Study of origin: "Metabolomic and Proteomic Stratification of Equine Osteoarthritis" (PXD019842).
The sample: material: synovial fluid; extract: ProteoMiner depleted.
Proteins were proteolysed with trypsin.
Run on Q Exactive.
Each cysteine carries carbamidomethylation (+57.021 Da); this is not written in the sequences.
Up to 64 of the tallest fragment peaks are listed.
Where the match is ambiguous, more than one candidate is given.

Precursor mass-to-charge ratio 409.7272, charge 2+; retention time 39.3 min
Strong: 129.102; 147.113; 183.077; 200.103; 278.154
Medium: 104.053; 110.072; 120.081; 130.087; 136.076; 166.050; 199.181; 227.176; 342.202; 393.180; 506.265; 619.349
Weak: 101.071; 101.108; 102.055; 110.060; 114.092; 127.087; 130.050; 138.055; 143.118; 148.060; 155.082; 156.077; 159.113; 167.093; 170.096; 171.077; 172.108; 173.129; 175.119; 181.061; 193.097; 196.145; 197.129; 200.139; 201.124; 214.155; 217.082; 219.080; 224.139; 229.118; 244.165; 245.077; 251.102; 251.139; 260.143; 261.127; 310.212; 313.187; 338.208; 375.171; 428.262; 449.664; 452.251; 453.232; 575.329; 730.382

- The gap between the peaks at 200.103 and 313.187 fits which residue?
  The difference is 113.084, which corresponds to leucine or isoleucine (L/I), residue mass 113.084.

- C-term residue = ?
  Lysine [K].

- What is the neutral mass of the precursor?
  The m/z less the proton mass (1.00728), all multiplied by 2, is 817.440 Da.

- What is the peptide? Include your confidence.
  1. AQLIDMK (near certain, 99%)

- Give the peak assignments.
  101.071: Imm-Q, 101.108: Imm-K, 104.053: Imm-M, 129.102: y1-H2O, 130.087: y1-NH3, 147.113: y1, 172.108: a2, 183.077: b2-NH3, 199.181: int. LI-CO, 200.103: b2, 201.124: int. ID-CO, 227.176: int. LI, 229.118: int. ID, 260.143: y2-H2O, 261.127: y2-NH3, 278.154: y2, 313.187: b3, 342.202: int. LID, 375.171: y3-H2O, 393.180: y3, 506.265: y4, 619.349: y5, 730.382: y6-NH3